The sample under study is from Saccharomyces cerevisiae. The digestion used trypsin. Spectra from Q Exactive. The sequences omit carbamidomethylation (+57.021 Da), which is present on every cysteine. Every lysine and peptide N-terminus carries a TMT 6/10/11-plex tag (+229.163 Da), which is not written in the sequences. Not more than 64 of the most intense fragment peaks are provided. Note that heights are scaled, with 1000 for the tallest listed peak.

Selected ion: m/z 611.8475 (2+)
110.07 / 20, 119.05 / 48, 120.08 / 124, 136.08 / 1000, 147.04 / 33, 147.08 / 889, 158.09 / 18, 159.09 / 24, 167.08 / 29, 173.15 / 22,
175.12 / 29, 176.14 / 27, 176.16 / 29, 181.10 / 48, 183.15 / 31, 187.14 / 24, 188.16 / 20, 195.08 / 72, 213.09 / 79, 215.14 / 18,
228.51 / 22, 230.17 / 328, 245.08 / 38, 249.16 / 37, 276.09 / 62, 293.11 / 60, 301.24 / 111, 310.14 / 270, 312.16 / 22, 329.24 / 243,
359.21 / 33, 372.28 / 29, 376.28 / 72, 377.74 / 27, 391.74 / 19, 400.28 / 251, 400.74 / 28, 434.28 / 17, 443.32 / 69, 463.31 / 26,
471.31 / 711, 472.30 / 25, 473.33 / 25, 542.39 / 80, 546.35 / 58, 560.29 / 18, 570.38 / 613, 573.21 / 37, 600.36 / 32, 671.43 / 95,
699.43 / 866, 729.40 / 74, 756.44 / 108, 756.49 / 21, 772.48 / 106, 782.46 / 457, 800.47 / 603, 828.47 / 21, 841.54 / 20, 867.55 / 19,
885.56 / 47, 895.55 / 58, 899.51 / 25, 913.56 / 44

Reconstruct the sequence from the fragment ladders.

The neutral mass is 1221.680 Da for the 2+ precursor at m/z 611.8475.

The b ions, taken from the N-terminus, build up from a proton (1.007):
b1 329.24: +328.23 = V with the terminal +229.16
b2 400.28: +71.04 = A
b3 471.31: +71.03 = A
b4 570.38: +99.07 = V
b5 699.43: +129.05 = E
b6 800.47: +101.04 = T
b7 913.56: +113.09 = L/I
(MH+ - H2O) less the final b ion: 291.12 = a gap consistent with Q + Y

These singly charged ions give only part of the sequence: VAAVETL[291.12 Da]. L stands for leucine or isoleucine, which have the same mass.

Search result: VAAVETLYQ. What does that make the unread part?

YQ accounts for the 291.12 gap (calc. 291.122).
The whole peptide comes to 1221.681 Da, against 1221.680 measured.

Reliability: very strong
What each peak is: 136.08 is immonium Y, 147.08 is y1, 187.14 is internal-TL-CO, 215.14 is internal-TL, 230.17 is cleaved tag, 293.11 is y2-NH3, 301.24 is a1, 310.14 is y2, 329.24 is b1, 372.28 is a2, 400.28 is b2, 443.32 is a3, 471.31 is b3, 542.39 is a4, 570.38 is b4, 671.43 is a5, 699.43 is b5, 772.48 is a6, 782.46 is b6-H2O, 800.47 is b6, 885.56 is a7, 895.55 is b7-H2O, 913.56 is b7